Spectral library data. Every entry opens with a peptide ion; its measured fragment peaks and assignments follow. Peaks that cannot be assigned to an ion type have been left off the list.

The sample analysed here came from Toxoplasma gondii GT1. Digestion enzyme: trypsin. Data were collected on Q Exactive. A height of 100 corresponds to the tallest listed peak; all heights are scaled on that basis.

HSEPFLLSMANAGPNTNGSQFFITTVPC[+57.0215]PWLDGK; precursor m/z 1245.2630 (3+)
258.090 4 PC[+57.0215] internal
284.138 3 PW internal
295.142 2 FF internal
319.160 6 y3
354.139 6 b3
358.211 2 PFL internal
397.223 3 PWL internal
432.245 5 y4
512.248 7 PWLD internal
541.220 6 PC[+57.0215]PW internal
598.254 4 b5
654.305 5 PC[+57.0215]PWL internal
683.351 3 a6
693.335 2 b6-H2O
697.368 3 y6-H2O
711.344 7 b6
715.376 33 y6
769.332 11 PC[+57.0215]PWLD internal
806.419 4 b7-H2O
824.428 17 b7
875.405 6 y7
893.451 3 b8-H2O
911.456 6 b8
954.450 6 y8-H2O
972.458 100 y8
1024.490 4 b9-H2O
1042.502 8 b9
1071.524 15 y9
1092.483 4 b21-NH3^2+
1101.001 3 b21^2+
1113.536 11 b10
1166.028 2 b22-NH3^2+
1172.578 11 y10
1227.579 8 b11
1270.618 2 a12
1273.622 22 y11
1280.605 3 b12-H2O
1298.618 20 b12
1338.616 3 b13-NH3
1355.636 11 b13
1386.706 8 y12
1533.772 7 y13
1566.739 4 b15
1667.767 2 b16
1680.838 3 y14
Estimated confidence: 0.99